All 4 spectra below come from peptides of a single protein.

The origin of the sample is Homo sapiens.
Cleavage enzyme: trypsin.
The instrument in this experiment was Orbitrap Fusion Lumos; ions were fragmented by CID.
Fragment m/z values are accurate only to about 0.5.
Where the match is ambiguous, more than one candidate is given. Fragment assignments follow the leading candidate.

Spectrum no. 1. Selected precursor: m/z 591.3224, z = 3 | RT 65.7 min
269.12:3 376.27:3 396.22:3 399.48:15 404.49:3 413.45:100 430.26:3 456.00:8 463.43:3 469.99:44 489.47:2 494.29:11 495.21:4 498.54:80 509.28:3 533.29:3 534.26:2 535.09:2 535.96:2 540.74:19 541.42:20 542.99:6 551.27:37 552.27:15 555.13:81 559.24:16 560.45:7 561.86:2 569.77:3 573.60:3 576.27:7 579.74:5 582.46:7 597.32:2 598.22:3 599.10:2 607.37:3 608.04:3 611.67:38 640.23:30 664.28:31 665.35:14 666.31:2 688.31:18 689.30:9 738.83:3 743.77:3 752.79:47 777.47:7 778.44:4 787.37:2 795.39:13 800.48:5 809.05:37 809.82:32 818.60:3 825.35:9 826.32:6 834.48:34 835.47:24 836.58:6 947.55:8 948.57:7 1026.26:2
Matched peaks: [(269.12, "y2"), (413.45, "b5²⁺"), (430.26, "b2"), (469.99, "b6²⁺"), (494.29, "y4"), (495.21, "y4 13C"), (498.54, "b7²⁺"), (533.29, "y5-H2O"), (542.99, "y10²⁺"), (551.27, "y5"), (552.27, "y5 13C"), (555.13, "b8²⁺"), (559.24, "b3"), (607.37, "y11²⁺"), (611.67, "b9²⁺"), (640.23, "b10²⁺"), (664.28, "y6"), (665.35, "y6 13C"), (688.31, "b4 or b11²⁺"), (752.79, "b12²⁺"), (777.47, "y7"), (778.44, "y7 13C"), (809.05, "b13²⁺"), (825.35, "b5"), (826.32, "b5 13C"), (834.48, "y8"), (835.47, "y8 13C"), (947.55, "y9")]
Candidates, best first:
- [TMT6plex]-AEEEHLGILGPQLH - 0.99

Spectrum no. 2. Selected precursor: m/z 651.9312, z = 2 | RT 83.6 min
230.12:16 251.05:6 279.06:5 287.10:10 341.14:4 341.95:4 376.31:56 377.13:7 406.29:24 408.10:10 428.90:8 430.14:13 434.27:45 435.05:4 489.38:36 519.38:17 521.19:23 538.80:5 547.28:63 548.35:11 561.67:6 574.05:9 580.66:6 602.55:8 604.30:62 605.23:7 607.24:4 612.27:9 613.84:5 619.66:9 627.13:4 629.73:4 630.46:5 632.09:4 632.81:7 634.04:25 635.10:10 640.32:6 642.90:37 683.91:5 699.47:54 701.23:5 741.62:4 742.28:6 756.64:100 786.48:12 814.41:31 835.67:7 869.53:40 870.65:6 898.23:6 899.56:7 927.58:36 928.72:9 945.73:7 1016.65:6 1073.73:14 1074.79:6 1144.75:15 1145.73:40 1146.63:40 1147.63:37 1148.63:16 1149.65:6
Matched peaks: [(287.10, "b1"), (376.31, "y1"), (377.13, "y1 13C"), (406.29, "a2"), (434.27, "b2"), (489.38, "y2"), (519.38, "a3"), (547.28, "b3"), (548.35, "b3 13C"), (602.55, "y3"), (604.30, "b4"), (605.23, "b4 13C"), (642.90, "precursor-H2O²⁺"), (699.47, "y4"), (756.64, "y5"), (786.48, "a6"), (814.41, "b6"), (869.53, "y6"), (870.65, "y6 13C"), (899.56, "a7"), (927.58, "b7"), (928.72, "b7 13C"), (1016.65, "y7")]
Candidates, best first:
- [TMT6plex]-GFLGPIIK[TMT6plex] - 0.99

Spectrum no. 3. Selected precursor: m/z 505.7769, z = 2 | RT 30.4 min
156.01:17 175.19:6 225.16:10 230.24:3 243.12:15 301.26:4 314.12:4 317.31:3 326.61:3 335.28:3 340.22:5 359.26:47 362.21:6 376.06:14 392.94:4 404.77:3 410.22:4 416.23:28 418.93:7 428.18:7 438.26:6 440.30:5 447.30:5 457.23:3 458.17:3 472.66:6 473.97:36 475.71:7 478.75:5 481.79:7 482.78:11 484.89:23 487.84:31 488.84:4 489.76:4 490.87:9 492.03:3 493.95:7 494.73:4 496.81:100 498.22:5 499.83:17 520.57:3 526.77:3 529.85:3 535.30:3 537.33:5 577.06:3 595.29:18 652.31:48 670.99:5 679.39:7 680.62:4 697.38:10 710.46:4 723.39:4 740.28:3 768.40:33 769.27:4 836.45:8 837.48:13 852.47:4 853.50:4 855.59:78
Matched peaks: [(156.01, "y1"), (225.16, "y2-H2O"), (243.12, "y2"), (314.12, "y3"), (317.31, "b1"), (416.23, "b2"), (496.81, "precursor-H2O²⁺"), (498.22, "y5"), (595.29, "y6"), (679.39, "b5-H2O"), (697.38, "b5"), (768.40, "b6"), (769.27, "b6 13C"), (837.48, "b7-H2O"), (855.59, "b7")]
Candidates, best first:
- [TMT6plex]-SVPPSASH - 0.99

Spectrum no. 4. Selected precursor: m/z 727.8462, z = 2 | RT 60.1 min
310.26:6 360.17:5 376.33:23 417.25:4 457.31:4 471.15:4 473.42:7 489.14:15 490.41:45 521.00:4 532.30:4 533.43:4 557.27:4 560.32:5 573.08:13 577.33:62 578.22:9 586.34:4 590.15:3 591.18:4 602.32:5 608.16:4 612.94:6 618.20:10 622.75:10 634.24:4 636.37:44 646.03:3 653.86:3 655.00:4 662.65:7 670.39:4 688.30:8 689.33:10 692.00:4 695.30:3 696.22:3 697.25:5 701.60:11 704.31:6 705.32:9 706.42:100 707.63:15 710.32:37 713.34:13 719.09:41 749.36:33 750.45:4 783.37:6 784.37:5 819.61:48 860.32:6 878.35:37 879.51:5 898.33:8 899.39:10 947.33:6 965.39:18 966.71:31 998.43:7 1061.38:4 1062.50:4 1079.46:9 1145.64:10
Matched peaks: [(360.17, "b3"), (376.33, "y1"), (471.15, "b4-H2O"), (473.42, "y2-NH3"), (489.14, "b4"), (490.41, "y2"), (560.32, "y3-NH3"), (577.33, "y3"), (578.22, "y3 13C"), (612.94, "y8²⁺"), (618.20, "b5-H2O"), (636.37, "b5"), (670.39, "y9²⁺"), (689.33, "y4-NH3"), (706.42, "y4"), (719.09, "precursor-H2O²⁺"), (749.36, "b6"), (750.45, "b6 13C"), (819.61, "y5"), (860.32, "b7-H2O"), (878.35, "b7"), (879.51, "b7 13C"), (947.33, "b8-H2O"), (965.39, "b8"), (966.71, "y6"), (1061.38, "b9-H2O"), (1062.50, "b9-NH3"), (1079.46, "b9")]
Candidates, best first:
- DDEEFIESNK[TMT6plex] - 0.99

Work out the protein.
Ceruloplasmin (CP, P00450).

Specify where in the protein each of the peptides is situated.
GFLGPIIK (91-98), SVPPSASH (501-508), AEEEHLGILGPQLH (800-813), DDEEFIESNK (948-957).

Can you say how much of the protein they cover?
Sequence coverage is 4% (40 of 1065 residues).